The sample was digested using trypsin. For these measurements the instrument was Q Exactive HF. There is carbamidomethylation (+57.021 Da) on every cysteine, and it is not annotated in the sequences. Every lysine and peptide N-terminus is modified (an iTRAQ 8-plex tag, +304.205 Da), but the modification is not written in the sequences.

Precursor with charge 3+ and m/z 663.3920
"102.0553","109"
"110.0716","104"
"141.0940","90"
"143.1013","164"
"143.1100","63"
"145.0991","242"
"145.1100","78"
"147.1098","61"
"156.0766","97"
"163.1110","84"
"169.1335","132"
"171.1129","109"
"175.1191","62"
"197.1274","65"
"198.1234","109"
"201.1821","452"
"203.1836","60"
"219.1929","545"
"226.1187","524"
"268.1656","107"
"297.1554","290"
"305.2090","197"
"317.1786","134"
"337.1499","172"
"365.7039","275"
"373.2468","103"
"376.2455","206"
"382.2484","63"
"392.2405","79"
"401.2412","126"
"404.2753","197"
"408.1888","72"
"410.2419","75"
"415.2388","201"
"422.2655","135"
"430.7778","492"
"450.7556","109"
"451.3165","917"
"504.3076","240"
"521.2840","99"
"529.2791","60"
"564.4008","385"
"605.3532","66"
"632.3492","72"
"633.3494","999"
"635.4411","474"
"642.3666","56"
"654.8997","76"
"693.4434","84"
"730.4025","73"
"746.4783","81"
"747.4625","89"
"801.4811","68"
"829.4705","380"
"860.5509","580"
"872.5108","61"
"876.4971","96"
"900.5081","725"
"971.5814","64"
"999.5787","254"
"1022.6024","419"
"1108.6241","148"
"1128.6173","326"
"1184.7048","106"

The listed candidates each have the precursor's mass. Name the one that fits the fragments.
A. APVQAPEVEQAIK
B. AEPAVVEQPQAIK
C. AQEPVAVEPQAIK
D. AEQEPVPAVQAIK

Choose C, AQEPVAVEPQAIK. Match counts for b and y ions: 5 for A, 8 for B, 14 for C and 6 for D.

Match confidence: 99%
Peak labels: 633.3494 [b(3)], 451.3165 [y(1)], 900.5081 [b(6)], 860.5509 [y(5)], 226.1187 [internal-PQ], 430.7778 [y(5)²⁺], 635.4411 [y(3)], 564.4008 [y(2)], 829.4705 [b(5)], 1128.6173 [b(8)], 297.1554 [internal-PQA], 999.5787 [b(7)], 504.3076 [b(2)], 376.2455 [b(1)], 422.2655 [y(5)-NH3²⁺], 169.1335 [internal-PV-CO], 171.1129 [internal-VA], 198.1234 [internal-PQ-CO], 102.0553 [immonium E], 268.1656 [internal-PVA], 410.2419 [internal-PQAI], 730.4025 [b(4)], 801.4811 [a(5)], 605.3532 [a(3)], 197.1274 [internal-PV], 971.5814 [y(6)-H2O], 382.2484 [y(4)²⁺], 872.5108 [a(6)]